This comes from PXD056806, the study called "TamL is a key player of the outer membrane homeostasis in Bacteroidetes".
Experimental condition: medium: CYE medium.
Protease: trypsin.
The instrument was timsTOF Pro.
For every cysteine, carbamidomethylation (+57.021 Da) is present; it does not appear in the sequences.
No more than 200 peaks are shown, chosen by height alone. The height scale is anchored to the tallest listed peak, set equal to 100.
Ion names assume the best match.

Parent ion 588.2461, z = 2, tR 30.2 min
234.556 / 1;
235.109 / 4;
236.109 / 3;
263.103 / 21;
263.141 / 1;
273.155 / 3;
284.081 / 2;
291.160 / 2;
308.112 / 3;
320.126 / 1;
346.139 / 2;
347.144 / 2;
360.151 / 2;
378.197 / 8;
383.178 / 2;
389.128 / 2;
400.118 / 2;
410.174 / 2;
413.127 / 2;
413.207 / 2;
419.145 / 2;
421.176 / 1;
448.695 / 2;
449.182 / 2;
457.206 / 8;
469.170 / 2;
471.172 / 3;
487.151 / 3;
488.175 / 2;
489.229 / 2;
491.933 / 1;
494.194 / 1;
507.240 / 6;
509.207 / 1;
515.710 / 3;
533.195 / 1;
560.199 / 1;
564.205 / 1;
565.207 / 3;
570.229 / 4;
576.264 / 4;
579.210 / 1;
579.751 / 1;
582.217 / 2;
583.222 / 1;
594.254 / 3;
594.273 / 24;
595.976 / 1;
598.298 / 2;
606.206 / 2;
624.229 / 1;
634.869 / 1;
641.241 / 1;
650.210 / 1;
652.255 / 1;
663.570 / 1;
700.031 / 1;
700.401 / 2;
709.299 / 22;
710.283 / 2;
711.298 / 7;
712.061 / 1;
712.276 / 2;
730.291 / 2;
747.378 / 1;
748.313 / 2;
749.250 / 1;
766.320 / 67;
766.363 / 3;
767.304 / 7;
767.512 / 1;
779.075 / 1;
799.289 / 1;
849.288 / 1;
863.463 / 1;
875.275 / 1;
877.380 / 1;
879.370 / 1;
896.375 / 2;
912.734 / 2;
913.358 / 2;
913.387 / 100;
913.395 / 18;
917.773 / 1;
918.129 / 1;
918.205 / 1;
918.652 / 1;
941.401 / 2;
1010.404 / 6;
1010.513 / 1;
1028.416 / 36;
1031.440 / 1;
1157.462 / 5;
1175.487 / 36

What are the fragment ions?
378.197 (y_4) | 507.240 (y_5 +E) | 594.273 (y_6 +S) | 709.299 (y_7 +D) | 766.320 (y_8 +G) | 913.387 (y_9 +F) | 1028.416 (y_10 +D) | 263.103 (b_2 +FD) | 410.174 (b_3 +F) | 582.217 (b_5 +GD) | 273.155 (y_3-H2O) | 489.229 (y_5-H2O) | 576.264 (y_6-H2O) | 748.313 (y_8-H2O) | 1010.404 (y_10-H2O) | 449.182 (b_4-H2O) | 564.205 (b_5-H2O) | 235.109 (a_2) | 1175.487 (precursor) | 320.126 (DFG internal) | 389.128 (GDSE internal)

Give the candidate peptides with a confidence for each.
1) FDFGDSESGSK (99%)

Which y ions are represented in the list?
y4, y5, y6, y7, y8, y9 and y10.